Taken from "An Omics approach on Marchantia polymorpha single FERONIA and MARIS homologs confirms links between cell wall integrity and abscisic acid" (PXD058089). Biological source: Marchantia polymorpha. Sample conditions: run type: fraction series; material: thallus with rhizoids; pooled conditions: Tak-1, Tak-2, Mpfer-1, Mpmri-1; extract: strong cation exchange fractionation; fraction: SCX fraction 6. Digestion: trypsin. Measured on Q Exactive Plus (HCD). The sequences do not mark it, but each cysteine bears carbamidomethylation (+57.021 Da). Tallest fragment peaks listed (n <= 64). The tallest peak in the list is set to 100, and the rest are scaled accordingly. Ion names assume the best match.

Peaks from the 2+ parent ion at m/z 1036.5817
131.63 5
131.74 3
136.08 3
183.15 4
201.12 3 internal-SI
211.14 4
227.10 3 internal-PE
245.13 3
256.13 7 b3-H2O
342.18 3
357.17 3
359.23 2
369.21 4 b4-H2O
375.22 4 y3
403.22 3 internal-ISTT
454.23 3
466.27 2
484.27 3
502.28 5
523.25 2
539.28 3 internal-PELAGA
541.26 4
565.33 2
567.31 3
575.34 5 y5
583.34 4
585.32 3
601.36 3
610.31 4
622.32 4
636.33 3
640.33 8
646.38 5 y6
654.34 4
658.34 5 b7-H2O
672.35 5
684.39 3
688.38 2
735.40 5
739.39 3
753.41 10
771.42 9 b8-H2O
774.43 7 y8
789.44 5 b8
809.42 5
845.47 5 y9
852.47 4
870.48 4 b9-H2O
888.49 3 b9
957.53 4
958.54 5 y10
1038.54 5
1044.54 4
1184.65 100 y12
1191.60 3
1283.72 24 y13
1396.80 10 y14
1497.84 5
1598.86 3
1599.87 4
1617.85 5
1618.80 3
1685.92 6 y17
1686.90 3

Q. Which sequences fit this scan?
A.
- VSSISTTLVPELAGAASILDK, high

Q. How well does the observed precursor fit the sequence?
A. The error is +3.7 ppm relative to the theoretical m/z of 1036.5779.